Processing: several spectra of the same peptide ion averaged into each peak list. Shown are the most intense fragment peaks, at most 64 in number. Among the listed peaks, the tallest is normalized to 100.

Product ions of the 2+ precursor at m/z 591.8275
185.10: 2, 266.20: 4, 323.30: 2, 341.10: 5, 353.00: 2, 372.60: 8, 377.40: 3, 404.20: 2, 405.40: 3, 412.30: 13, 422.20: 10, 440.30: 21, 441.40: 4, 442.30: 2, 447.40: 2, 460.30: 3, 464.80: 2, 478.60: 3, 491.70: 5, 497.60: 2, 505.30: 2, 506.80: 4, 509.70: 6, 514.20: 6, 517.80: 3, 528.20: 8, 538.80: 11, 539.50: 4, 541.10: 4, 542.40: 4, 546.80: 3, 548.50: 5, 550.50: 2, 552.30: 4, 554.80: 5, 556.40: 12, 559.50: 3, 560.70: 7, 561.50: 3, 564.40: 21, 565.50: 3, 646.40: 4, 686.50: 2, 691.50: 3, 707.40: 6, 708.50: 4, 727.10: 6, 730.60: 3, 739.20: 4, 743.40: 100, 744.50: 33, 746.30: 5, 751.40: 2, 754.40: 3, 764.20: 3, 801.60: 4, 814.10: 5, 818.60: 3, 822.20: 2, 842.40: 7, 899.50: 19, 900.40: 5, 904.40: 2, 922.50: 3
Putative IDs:
- SPVGVPSEAALR (confidence 0.99)
Monoisotopic mass: 1181.6404 Da; Cleavages seen: 6 of 11; Organism: Schizosaccharomyces pombe; Order taken from the database: S1-P2, E8-R12
Ion assignments: 185.10 b2, 266.20 b3-H2O, 323.30 b4-H2O, 372.60 y7²⁺, 412.30 a5 or y4-H2O, 422.20 b5-H2O, 440.30 b5, 441.40 b5 M+1, 559.50 y5, 646.40 y6, 743.40 y7, 744.50 y7 M+1, 842.40 y8, 899.50 y9, 900.40 y9 M+1

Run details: This one is from Schizosaccharomyces pombe. Acquired with CID fragmentation. Fragment masses are of low resolution, good to about 0.5 m/z.